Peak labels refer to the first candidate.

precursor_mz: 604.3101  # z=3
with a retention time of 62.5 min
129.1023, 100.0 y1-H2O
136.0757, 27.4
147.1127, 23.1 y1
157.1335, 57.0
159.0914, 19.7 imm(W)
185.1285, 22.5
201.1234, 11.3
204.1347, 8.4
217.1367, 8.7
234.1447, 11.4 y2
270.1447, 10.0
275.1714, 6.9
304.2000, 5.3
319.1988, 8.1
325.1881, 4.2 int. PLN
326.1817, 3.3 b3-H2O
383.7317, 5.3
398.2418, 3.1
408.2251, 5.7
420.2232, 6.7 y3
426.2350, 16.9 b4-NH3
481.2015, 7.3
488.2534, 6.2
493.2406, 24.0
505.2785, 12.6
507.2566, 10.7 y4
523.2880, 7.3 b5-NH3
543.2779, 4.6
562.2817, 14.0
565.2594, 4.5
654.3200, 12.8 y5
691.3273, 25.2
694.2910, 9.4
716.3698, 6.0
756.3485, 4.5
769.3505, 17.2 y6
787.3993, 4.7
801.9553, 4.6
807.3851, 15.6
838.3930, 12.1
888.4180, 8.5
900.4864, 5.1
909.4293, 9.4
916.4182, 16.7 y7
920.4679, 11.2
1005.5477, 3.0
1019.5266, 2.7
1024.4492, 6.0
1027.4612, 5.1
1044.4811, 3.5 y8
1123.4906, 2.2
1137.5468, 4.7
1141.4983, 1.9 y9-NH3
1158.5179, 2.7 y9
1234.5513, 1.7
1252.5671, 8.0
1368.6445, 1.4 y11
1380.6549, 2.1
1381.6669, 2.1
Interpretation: QSKVPLNQFDFSWSK
How sure: very high
Chemical formula: C84H123N21O24 | Precursor error: +1.9 ppm | Intensity explained: 39% | Bonds covered: 10 of 14 | From protein: ATP-dependent RNA helicase DDX18 (Ddx18, Q8K363) | Species: Mus musculus | Neutral mass: 1809.908 Da

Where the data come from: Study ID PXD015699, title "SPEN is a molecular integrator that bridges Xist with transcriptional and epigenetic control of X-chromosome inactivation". The sample originates from Mus musculus. The sample: material: nuclear extract; extract: GFP-trap immunoprecipitate. Proteolytic enzyme: trypsin. Spectra were acquired by HCD fragmentation; the instrument was Q Exactive HF-X.